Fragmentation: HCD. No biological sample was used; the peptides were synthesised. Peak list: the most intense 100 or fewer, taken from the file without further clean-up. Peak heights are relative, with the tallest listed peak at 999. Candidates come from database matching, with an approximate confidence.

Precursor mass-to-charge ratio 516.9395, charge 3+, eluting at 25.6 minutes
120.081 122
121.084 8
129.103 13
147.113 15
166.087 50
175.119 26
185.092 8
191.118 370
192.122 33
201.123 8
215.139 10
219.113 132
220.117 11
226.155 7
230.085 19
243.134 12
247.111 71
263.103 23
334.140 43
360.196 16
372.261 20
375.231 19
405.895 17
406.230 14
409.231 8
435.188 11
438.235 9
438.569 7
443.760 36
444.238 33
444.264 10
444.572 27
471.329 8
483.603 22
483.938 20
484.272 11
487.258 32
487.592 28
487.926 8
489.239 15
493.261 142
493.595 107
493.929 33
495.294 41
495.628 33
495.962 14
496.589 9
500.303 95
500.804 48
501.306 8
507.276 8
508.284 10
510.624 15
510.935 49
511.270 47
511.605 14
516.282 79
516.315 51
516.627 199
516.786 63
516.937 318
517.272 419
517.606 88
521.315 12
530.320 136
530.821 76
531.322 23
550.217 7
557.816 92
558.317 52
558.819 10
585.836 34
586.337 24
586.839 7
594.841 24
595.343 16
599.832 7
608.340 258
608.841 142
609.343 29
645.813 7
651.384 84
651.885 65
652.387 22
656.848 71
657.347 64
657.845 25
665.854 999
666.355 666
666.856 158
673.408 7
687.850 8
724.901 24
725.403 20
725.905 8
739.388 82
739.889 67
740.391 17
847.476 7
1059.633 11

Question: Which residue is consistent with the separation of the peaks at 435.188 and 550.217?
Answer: The spacing of 115.029 matches aspartate (D), whose residue mass is 115.027.

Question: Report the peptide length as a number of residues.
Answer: Length: 13 residues.

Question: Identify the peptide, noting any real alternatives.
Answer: AFDTDIHALRPHR, high, 99%

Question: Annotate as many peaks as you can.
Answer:
m/z 175.119: y1
m/z 409.231: y3
m/z 375.231: y6^2
m/z 443.760: y7^2
m/z 500.303: y8^2
m/z 557.816: y9^2
m/z 608.340: y10^2
m/z 405.895: y10^3
m/z 665.854: y11^2
m/z 444.238: y11^3
m/z 739.388: y12^2
m/z 493.261: y12^3
m/z 219.113: b2
m/z 334.140: b3
m/z 435.188: b4
m/z 550.217: b5
m/z 687.850: b12^2
m/z 599.832: y10-17^2
m/z 656.848: y11-18^2
m/z 191.118: a2
m/z 510.935: precursor-18^3
m/z 516.937: precursor^3
m/z 263.103: internal FD
m/z 120.081: imm. F
m/z 121.084: imm. F isotope
m/z 192.122: a2 isotope
m/z 220.117: b2 isotope
m/z 406.230: y10^3 isotope
m/z 444.264: y7^2 isotope
m/z 444.572: y11^3 isotope
m/z 493.595: y12^3 isotope
m/z 493.929: y12^3 2nd isotope
m/z 500.804: y8^2 isotope
m/z 501.306: y8^2 2nd isotope
m/z 511.270: precursor-18^3 isotope
m/z 511.605: precursor-18^3 2nd isotope
m/z 517.272: precursor^3 isotope
m/z 517.606: precursor^3 2nd isotope
m/z 558.317: y9^2 isotope
m/z 558.819: y9^2 2nd isotope
m/z 608.841: y10^2 isotope
m/z 609.343: y10^2 2nd isotope
m/z 657.347: y11-18^2 isotope
m/z 657.845: y11-18^2 2nd isotope
m/z 666.355: y11^2 isotope
m/z 666.856: y11^2 2nd isotope
m/z 739.889: y12^2 isotope
m/z 740.391: y12^2 2nd isotope